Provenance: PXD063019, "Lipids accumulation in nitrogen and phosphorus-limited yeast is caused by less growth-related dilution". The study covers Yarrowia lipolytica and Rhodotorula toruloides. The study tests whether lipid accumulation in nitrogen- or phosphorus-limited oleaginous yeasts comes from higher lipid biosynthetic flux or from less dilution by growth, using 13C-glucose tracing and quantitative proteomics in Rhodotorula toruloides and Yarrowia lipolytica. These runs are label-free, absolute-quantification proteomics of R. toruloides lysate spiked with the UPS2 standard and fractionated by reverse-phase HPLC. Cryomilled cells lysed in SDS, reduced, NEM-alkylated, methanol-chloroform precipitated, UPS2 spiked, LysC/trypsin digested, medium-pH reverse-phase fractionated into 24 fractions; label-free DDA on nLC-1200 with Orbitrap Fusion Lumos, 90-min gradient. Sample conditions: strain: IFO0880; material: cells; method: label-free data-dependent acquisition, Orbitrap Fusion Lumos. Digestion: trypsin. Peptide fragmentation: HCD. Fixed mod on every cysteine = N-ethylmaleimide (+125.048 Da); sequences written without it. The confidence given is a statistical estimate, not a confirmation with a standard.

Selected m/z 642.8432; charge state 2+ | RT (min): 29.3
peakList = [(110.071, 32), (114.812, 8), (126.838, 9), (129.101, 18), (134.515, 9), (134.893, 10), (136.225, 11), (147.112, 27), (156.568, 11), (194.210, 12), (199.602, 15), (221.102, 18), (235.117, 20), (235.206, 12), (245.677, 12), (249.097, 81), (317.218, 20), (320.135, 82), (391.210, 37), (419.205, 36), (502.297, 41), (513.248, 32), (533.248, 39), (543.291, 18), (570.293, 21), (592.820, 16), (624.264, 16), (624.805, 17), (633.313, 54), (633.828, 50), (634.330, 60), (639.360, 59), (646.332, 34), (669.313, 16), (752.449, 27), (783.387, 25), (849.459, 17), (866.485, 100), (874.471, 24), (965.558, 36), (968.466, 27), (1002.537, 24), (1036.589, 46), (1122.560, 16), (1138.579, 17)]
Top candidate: (pyro)-QHAVNLHGQGLK
Estimated confidence: 0.99
Other possibilities: none close
Mods: cyclisation to pyroglutamate on the N-terminus
Formula: C56H89N19O16
Calculated mass: 1283.6735 Da
Precursor error: -1.3 ppm
Share of listed intensity explained: 73%
Cleavages seen: 9 of 11
Neutral mass: 1283.672 Da
Order taken from the database: Q1-H2, G8-Q9
Matched peaks: 110.071 is immonium H, 129.101 is y1-H2O, 147.112 is y1, 221.102 is a2, 249.097 is b2, 317.218 is y3, 320.135 is b3, 391.210 is a4, 419.205 is b4, 502.297 is y5, 513.248 is b10++, 533.248 is b5, 633.828 is precursor-H2O++, 634.330 is precursor-NH3++, 639.360 is y6, 646.332 is b6, 752.449 is y7, 783.387 is b7, 849.459 is y8-NH3, 866.485 is y8, 965.558 is y9, 968.466 is b9, 1036.589 is y10, 1138.579 is b11